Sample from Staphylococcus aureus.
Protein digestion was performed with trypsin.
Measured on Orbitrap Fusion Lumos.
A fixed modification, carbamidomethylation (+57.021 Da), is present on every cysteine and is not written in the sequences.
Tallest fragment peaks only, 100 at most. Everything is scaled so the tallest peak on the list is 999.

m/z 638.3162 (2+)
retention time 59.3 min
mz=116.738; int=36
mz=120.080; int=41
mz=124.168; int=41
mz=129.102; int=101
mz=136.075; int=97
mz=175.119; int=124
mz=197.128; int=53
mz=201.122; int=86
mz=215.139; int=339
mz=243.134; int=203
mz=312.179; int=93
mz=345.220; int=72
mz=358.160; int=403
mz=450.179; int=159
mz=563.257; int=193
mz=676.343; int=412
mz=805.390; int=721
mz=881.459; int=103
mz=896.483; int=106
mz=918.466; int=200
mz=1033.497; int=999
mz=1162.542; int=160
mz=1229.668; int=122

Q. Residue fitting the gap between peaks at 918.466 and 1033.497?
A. The step is 115.031; aspartate (D) has residue mass 115.027 and matches it.

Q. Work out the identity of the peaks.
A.
m/z 175.119: y1 +R
m/z 450.179: y3 +CD
m/z 563.257: y4 +I
m/z 676.343: y5 +L
m/z 805.390: y6 +E
m/z 918.466: y7 +I
m/z 1033.497: y8 +D
m/z 1162.542: y9 +E
m/z 243.134: b2 +LE
m/z 358.160: b3 +D
m/z 215.139: a2

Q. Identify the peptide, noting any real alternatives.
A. LEDIELICDR
Reliability: near certain, 99%